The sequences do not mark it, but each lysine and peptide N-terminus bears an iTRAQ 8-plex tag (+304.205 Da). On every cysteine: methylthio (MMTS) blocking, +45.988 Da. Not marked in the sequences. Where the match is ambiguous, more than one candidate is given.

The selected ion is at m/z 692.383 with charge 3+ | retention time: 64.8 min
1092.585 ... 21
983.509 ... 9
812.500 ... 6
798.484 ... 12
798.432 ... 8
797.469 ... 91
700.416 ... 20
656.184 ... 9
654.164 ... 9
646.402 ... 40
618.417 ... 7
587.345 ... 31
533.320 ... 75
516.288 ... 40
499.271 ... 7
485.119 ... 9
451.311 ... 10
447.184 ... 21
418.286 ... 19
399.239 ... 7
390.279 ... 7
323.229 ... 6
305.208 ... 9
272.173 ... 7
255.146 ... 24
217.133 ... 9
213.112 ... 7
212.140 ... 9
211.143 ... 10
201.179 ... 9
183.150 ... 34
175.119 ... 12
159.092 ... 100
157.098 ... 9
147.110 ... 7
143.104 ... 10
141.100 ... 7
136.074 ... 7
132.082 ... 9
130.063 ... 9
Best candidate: IDIPSFDWPIAPFPR
Confidence: near certain, 99%
Other contenders: n/a
PTMs: only the fixed ones; Calculated monoisotopic mass: 2074.1195 Da; Cleavages seen: 8 of 14; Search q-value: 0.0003; Source protein: 4-aminobutyrate aminotransferase, mitochondrial (ABAT, P80404); Position in protein: 236-250; Precursor neutral mass: 2074.127 Da; Residues the ladder does not order: I1-D2, P4-D7, I10-A11, P12-F13
Marked peaks: 159.092 is imm(W); 797.469 is y7; 533.320 is b2; 516.288 is y4; 646.402 is b3; 183.150 is int IP-28; 255.146 is y2-17; 1092.585 is b7; 700.416 is y6; 175.119 is y1; 211.143 is int IP; 272.173 is y2; 399.239 is y7^2+; 499.271 is y4-17; 618.417 is a3

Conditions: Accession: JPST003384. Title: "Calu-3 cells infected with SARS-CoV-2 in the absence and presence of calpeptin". The sample was prepared from Homo sapiens. Sample details: strain: Calu-3; material: cells. Digestion was done with trypsin. The instrument was TripleTOF 5600.